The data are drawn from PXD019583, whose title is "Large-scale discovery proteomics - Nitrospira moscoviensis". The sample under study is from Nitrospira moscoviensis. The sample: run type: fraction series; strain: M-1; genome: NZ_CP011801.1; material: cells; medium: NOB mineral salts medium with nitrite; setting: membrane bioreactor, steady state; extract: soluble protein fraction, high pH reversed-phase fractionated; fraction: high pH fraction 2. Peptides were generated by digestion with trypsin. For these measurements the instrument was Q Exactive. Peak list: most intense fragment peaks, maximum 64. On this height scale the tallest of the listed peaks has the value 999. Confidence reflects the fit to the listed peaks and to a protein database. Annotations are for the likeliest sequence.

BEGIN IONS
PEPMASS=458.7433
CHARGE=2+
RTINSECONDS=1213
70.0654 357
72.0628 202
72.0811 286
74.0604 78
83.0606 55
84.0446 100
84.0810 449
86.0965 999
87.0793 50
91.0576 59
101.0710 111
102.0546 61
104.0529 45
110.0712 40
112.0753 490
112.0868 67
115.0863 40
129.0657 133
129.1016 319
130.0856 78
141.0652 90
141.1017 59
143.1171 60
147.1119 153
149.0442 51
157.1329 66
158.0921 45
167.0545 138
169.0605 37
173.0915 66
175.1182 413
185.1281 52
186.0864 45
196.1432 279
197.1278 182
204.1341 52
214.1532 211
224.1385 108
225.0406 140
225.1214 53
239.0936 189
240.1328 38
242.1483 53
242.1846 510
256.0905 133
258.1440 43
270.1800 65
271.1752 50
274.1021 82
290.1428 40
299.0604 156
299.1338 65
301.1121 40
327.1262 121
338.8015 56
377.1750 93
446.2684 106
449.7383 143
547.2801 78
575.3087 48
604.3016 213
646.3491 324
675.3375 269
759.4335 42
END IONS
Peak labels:
- 175.1182: y1
- 290.1428: y2
- 377.1750: y3
- 547.2801: y5
- 604.3016: y6
- 675.3375: y7
- 242.1483: b2
- 158.0921: y1-NH3
- 224.1385: b2-H2O
- 225.1214: b2-NH3
- 101.0710: a1
- 214.1532: a2
- 449.7383: prec-H2O²⁺
- 186.0864: internal-AGG
- 240.1328: internal-GLS-H2O
- 258.1440: internal-GLS
- 84.0446: immonium Q-NH3
- 86.0965: immonium L/I
- 112.0868: immonium R-NH3
Best match: QLAGGLSDR (very high, 99%)
Chemical formula: C37H65N13O14 | Calculated monoisotopic mass: 915.4774 Da | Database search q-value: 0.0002 | Protein's organism: Nitrospira moscoviensis | Stretches of unproven order: Q1-L2, G5-L6